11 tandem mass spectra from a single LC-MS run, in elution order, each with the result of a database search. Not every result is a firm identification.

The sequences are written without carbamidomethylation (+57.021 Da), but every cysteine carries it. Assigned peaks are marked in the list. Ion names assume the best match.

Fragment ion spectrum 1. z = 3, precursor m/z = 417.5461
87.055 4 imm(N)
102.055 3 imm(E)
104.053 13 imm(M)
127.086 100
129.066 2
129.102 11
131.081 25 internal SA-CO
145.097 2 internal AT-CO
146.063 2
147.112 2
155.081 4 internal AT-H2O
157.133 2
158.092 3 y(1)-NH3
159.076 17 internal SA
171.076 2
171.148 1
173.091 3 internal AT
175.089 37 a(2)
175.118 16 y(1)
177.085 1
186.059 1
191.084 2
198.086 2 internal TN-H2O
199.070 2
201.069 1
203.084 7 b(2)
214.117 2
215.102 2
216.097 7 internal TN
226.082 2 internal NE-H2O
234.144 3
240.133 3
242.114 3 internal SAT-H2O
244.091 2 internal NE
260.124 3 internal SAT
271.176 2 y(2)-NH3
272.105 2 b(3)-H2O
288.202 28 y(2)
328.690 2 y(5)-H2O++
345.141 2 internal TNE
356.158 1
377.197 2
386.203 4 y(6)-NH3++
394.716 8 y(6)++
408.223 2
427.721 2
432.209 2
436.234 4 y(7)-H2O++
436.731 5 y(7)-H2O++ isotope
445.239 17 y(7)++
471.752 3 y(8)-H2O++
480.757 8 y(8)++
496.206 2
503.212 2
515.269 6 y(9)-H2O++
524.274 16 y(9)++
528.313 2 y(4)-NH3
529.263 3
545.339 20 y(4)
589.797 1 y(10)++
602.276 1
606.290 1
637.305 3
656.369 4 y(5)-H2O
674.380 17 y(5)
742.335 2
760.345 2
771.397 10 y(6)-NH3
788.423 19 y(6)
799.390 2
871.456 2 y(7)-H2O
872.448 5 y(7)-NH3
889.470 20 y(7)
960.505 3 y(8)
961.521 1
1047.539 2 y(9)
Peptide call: AMSATNEKEIR via the M+1 peak
Match confidence: near certain, 99%
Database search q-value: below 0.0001 | Neutral mass: 1249.616 Da (M+1 peak) | Order taken from the database: K8-E9

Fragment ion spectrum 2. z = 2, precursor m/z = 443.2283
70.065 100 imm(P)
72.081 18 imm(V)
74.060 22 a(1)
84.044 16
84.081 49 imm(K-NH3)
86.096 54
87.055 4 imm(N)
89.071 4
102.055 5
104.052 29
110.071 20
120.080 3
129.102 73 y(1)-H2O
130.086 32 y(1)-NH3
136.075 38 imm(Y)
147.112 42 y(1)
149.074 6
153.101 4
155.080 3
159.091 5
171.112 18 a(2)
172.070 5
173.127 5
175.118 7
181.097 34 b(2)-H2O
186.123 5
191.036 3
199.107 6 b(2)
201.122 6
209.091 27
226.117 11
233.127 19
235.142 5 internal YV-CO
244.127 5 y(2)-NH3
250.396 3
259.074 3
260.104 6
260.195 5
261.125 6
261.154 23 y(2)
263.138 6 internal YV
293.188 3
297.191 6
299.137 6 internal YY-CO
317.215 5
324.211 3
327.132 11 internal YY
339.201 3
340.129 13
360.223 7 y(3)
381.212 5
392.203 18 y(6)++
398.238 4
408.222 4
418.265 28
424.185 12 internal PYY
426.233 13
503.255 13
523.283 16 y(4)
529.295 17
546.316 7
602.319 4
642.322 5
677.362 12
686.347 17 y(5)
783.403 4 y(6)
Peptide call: TPYYVNK via the M+1 peak
Match confidence: near certain, 99%
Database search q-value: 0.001 | Neutral mass: 884.442 Da (M+1 peak) | Order taken from the database: none

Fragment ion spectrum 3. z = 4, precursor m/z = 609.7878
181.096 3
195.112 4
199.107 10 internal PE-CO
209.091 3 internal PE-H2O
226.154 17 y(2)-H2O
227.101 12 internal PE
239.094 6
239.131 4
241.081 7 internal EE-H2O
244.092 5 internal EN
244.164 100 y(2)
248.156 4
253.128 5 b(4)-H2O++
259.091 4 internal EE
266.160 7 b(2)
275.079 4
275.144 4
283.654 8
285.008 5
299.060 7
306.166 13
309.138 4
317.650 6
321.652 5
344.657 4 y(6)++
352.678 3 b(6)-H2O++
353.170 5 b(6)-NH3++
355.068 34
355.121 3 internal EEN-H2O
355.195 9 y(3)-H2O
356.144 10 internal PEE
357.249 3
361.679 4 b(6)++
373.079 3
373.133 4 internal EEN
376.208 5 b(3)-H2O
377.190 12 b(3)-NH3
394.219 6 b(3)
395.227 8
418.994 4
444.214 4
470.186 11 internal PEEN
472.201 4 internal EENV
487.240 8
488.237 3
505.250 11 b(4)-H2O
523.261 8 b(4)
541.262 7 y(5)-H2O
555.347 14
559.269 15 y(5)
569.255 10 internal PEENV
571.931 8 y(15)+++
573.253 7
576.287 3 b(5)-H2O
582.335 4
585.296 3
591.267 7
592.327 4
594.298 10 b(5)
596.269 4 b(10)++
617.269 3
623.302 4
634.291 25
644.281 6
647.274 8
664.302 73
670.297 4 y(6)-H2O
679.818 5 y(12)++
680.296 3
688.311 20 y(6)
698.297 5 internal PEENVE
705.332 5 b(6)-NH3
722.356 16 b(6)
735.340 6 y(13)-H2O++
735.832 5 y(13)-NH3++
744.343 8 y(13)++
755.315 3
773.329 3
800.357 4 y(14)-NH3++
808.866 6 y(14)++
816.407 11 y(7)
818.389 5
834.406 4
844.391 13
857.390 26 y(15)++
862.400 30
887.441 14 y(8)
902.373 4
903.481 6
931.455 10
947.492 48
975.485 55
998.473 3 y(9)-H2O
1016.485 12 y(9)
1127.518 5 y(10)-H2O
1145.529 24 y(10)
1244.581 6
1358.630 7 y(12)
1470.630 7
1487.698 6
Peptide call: HKQEAQPEENVEEAKEGEEPK via the M+1 peak
Match confidence: near certain, 99%
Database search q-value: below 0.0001 | Neutral mass: 2435.122 Da (M+1 peak) | Order taken from the database: H1-K2, G17-E19, P20-K21

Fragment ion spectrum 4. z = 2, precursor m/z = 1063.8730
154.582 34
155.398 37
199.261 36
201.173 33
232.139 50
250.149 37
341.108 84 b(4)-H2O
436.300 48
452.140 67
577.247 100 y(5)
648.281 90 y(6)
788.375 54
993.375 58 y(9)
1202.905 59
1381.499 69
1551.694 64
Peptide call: EGGDEEEEEEDDDAGEEDK via the M+1 peak
Match confidence: toss-up, 60%
Neutral mass: 2125.731 Da (M+1 peak)

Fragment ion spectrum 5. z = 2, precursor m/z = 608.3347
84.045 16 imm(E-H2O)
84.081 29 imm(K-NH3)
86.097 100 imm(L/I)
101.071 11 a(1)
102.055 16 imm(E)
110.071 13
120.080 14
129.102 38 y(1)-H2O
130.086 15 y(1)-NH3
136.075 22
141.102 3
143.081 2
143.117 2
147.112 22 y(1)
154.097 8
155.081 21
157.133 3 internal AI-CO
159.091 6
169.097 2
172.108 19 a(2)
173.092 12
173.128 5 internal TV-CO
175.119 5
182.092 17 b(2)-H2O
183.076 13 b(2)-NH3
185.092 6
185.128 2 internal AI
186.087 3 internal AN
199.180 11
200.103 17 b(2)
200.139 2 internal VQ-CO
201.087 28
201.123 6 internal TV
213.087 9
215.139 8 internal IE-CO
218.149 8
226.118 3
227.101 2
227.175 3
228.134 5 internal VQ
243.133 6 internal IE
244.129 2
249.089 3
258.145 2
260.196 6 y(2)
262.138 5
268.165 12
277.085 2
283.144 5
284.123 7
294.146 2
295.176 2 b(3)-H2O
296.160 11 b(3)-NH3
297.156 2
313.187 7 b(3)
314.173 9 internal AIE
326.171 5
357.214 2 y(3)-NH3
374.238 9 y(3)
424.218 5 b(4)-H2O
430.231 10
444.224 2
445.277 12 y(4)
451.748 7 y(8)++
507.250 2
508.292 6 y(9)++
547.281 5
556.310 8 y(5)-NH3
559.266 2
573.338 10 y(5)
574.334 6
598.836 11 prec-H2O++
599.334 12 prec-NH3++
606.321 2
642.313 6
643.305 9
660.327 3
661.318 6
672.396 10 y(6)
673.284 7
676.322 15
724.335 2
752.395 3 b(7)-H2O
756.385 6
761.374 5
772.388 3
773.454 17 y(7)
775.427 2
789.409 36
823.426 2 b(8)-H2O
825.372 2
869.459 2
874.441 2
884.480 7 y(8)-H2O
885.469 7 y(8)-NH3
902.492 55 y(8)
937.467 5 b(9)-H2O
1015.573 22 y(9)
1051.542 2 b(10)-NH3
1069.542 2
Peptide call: QAIETVQANIK via the M+1 peak
Match confidence: very likely, 90%
Neutral mass: 1214.655 Da (M+1 peak) | Order taken from the database: Q1-A2

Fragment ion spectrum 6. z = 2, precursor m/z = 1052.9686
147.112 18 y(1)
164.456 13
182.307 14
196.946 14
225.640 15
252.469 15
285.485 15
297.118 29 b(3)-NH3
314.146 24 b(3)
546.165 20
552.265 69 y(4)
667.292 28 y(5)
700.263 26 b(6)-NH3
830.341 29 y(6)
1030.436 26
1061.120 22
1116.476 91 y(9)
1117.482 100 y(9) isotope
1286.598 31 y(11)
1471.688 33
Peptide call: QGQQQM(ox)TGISAQYDFEEK via the M+1 peak
Match confidence: very likely, 90%
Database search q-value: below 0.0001 | Neutral mass: 2103.923 Da (M+1 peak) | Order taken from the database: Q1-Q3, Q4-T7, G8-I9, S10-Q12, F15-E17

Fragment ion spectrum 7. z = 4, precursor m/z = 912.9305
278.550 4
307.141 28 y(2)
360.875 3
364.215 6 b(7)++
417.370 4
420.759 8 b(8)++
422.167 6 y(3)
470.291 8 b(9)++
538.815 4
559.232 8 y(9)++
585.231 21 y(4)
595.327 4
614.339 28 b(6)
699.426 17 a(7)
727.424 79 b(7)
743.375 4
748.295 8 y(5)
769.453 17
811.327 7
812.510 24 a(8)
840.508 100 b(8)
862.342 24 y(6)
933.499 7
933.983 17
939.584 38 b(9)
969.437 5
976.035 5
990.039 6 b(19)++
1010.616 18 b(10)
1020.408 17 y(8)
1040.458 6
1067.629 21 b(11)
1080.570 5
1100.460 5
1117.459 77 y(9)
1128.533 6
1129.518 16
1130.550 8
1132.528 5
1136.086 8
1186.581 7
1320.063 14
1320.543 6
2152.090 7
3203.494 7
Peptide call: RPFGVGLLVAGYDTQGPHIYQTCPSANYYDCK via the M+1 peak
Match confidence: long shot, 30%
Not ruled out: RPFGVGLLVAGYDTQGPHIYQ(deam)TCPSANYYDCK - long shot, 30%; RPFGVGLLVAGYDTQ(deam)GPHIYQTCPSANYYDCK - long shot, 25%
Neutral mass: 3647.693 Da (M+1 peak)

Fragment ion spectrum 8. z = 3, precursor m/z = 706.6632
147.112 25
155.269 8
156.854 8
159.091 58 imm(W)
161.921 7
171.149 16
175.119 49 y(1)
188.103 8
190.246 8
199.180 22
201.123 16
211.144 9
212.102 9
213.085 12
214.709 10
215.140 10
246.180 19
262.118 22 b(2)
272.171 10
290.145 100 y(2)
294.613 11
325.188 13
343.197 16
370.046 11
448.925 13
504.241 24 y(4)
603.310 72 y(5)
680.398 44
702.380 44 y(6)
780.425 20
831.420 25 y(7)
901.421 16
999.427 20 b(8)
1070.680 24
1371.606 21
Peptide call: FNIWHEGDWTEVVVDDR via the M+1 peak
Match confidence: near certain, 99%
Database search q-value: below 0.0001 | Neutral mass: 2116.968 Da (M+1 peak) | Order taken from the database: F1-N2, I3-D8, W9-T10, V14-D15

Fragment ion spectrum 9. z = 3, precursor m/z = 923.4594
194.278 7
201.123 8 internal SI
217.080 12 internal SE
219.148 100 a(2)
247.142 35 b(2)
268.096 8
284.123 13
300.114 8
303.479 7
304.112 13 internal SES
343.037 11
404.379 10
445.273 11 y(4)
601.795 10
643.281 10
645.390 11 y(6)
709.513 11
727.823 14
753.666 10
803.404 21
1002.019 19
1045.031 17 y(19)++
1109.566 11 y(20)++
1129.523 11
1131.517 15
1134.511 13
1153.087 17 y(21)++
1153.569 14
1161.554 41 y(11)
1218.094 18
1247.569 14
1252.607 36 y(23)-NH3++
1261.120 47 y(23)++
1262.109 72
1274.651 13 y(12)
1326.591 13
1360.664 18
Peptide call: FVSESESSEIREIIGQSEDSINAIK via the M+1 peak
Match confidence: very likely, 90%
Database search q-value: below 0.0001 | Neutral mass: 2767.356 Da (M+1 peak) | Order taken from the database: F1-V2, S3-E4, S7-I13, G15-D19, S20-I21, N22-K25

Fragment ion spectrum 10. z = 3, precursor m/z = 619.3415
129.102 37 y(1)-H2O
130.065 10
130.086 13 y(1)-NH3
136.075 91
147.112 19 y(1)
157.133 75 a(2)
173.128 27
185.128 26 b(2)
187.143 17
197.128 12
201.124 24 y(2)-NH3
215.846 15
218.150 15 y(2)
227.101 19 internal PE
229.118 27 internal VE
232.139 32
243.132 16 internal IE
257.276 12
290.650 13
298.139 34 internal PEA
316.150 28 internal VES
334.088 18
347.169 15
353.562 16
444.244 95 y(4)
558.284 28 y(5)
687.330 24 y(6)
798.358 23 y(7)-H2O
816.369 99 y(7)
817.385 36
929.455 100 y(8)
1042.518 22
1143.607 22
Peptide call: AIVESVITIIEENPEAK via the M+1 peak
Match confidence: near certain, 99%
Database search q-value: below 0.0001 | Neutral mass: 1855.003 Da (M+1 peak) | Order taken from the database: A1-I2, V3-I9, P14-E15

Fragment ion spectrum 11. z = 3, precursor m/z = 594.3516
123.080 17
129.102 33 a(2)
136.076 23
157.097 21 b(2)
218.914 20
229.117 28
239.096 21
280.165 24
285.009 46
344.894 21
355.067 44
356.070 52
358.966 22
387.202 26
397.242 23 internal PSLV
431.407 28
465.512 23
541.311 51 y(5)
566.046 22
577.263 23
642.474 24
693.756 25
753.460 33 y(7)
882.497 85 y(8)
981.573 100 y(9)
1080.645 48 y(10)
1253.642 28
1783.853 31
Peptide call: VGVFPSLVVEVLHSGLK via the M+1 peak
Match confidence: very likely, 90%
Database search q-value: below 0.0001 | Neutral mass: 1780.033 Da (M+1 peak) | Order taken from the database: V1-G2, V3-L7, V11-L12, H13-K17

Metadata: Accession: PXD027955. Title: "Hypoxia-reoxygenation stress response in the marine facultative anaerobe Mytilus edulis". The sample material stems from Mytilus edulis. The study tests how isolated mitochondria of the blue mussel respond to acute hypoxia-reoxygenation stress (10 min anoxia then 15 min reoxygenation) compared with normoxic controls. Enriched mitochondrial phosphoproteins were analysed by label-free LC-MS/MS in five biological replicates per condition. Experimental condition: material: digestive gland mitochondria; extract: phosphoprotein enrichment; treatment: normoxic control. The digestion used trypsin. Tandem mass spectra were obtained on Q Exactive.